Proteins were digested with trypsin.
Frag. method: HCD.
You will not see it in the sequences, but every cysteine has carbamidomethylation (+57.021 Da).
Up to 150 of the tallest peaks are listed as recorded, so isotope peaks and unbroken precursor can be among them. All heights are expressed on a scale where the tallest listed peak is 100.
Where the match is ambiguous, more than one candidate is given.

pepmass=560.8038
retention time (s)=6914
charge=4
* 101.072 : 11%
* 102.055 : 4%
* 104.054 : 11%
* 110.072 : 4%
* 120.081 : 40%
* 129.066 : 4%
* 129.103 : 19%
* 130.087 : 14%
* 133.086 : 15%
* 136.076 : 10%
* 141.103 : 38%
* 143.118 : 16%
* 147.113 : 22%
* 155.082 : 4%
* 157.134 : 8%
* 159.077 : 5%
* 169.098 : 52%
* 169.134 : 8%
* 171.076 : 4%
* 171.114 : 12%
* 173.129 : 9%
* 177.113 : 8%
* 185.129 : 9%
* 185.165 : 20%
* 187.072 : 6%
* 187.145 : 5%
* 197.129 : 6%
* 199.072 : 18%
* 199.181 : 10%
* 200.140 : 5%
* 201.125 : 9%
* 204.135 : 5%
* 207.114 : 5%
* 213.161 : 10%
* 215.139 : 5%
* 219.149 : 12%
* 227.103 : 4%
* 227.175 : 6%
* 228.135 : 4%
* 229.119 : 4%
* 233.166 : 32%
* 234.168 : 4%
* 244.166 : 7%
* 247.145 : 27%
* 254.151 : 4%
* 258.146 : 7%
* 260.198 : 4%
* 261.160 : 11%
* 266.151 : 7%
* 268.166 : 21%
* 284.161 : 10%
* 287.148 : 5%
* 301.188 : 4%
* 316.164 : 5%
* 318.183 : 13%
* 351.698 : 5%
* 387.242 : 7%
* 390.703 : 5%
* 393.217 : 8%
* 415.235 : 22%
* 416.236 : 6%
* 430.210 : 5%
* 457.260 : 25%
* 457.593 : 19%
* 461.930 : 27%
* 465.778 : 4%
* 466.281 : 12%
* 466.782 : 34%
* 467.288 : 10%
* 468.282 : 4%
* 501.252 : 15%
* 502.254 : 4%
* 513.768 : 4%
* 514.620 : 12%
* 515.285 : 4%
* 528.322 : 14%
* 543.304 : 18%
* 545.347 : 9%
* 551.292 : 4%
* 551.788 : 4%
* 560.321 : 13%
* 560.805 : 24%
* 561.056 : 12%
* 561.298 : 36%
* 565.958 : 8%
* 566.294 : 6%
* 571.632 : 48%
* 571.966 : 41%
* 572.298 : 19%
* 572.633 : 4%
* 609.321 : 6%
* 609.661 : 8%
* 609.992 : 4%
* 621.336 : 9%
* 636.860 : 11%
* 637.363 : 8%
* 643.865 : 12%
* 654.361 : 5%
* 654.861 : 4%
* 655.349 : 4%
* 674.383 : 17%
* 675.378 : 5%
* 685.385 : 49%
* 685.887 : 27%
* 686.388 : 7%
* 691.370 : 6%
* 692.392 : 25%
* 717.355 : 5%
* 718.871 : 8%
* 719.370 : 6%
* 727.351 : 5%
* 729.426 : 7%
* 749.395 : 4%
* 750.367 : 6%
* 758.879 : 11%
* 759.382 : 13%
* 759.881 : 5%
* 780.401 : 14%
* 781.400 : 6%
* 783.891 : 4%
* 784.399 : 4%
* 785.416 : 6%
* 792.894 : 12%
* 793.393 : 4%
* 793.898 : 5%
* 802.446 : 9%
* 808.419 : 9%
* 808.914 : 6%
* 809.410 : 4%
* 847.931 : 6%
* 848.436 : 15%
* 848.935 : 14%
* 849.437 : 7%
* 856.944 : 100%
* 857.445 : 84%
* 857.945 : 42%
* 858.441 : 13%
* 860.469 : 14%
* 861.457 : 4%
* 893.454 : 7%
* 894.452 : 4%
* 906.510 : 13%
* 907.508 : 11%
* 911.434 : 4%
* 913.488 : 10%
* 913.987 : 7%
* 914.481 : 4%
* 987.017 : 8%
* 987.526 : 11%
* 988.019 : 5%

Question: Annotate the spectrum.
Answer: 856.944 [y14++], 857.445 [y14++ isotope], 169.098 [b2], 571.632 [y14+++], 857.945 [y14++ 2nd isotope], 571.966 [y14+++ isotope], 120.081 [imm. F], 141.103 [a2], 560.805 [prec++++], 147.113 [y1], 415.235 [b4], 268.166 [b3], 129.103 [y1-H2O], 572.298 [y14+++ 2nd isotope], 674.383 [y5], 848.436 [b15++], 528.322 [b5], 130.087 [y1-NH3], 848.935 [b15++ isotope], 858.441 [y14++ 3rd isotope], 318.183 [internal AVF], 759.382 [y12++ isotope], 561.056 [prec++++ isotope], 104.054 [imm. M], 101.072 [imm. Q], 987.526 [y16++ isotope], 758.879 [y12++], 913.488 [y15++], 545.347 [y4], 808.419 [y13++], 802.446 [y6], 393.217 [y6-NH3++], 987.017 [y16++], 849.437 [b15++ 2nd isotope], 387.242 [a4], 913.987 [y15++ isotope], 785.416 [y6-NH3], 847.931 [y14-H2O++], 750.367 [y12-NH3++], 416.236 [b4 isotope], 691.370 [y17+++], 609.321 [y15+++], 808.914 [y13++ isotope], 200.140 [y3-NH3++], 988.019 [y16++ 2nd isotope], 654.361 [b12++], 759.881 [y12++ 2nd isotope], 572.633 [y14+++ 3rd isotope], 654.861 [b12++ isotope], 914.481 [y15++ 2nd isotope], 260.198 [y2], 809.410 [y13++ 2nd isotope], 102.055 [imm. E]

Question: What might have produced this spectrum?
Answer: PAVFIPVNRSPEMQEERLK
Assignment confidence: 0.99

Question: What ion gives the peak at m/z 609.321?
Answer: Identity of m/z 609.321: y15+++ - the last 15 residues (IPVNRSPEMQEERLK), charge 3+.

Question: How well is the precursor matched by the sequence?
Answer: Against the calculated m/z of 560.8019, the error is +3.5 ppm.

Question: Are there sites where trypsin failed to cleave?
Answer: 2, namely after R9 and R17.

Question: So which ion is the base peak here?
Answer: The signal at m/z 856.944 is annotated y14++: the last 14 residues (PVNRSPEMQEERLK), charge 2+.